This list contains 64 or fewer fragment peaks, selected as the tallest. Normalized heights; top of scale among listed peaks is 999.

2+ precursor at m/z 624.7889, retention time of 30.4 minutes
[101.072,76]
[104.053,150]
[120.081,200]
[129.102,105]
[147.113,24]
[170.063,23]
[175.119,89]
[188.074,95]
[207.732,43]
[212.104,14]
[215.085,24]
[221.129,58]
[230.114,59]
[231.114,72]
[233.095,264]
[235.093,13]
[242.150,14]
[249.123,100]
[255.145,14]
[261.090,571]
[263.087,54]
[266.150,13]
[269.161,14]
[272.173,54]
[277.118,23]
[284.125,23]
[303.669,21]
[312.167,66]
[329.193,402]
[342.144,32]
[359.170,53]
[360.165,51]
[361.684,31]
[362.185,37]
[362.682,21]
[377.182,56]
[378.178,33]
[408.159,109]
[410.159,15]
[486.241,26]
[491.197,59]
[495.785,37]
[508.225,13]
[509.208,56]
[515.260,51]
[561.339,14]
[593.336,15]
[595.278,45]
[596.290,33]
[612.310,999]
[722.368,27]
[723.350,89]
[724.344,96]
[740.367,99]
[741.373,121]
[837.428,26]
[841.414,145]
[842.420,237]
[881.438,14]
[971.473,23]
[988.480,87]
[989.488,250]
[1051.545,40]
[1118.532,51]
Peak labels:
| m/z | ion |
|---|---|
| 101.072 | imm. Q |
| 104.053 | imm. M |
| 120.081 | imm. F |
| 175.119 | y1 |
| 212.104 | internal TQ-H2O |
| 221.129 | internal FT-CO |
| 230.114 | internal TQ |
| 231.114 | internal FT-H2O |
| 233.095 | a2 |
| 249.123 | internal FT |
| 261.090 | b2 |
| 277.118 | internal EF |
| 284.125 | internal PGE |
| 312.167 | y3-NH3 |
| 329.193 | y3 |
| 359.170 | internal FTQ-H2O |
| 361.684 | y7-H2O^2 |
| 377.182 | internal FTQ |
| 408.159 | b3 |
| 491.197 | b4-H2O |
| 509.208 | b4 |
| 515.260 | y5 |
| 595.278 | y6-NH3 |
| 612.310 | y6 |
| 740.367 | y7 |
| 841.414 | y8 |
| 988.480 | y9 |
Ranked matches: {"MEFTQPGEPGR": "99%"}
Molecular formula: C53H81N15O18S
Monoisotopic mass: 1247.5605 Da
Error: +2.2 ppm
Explained intensity: 69%
Bond coverage: 7 of 10
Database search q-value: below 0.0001
Observed mass: 1247.563 Da

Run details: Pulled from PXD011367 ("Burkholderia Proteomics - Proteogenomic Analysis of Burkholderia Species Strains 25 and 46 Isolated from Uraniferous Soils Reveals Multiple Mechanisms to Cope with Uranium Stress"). The sample under study is from Burkholderia sp. H5.7(2011). Protease used: trypsin. Instrument = Q Exactive.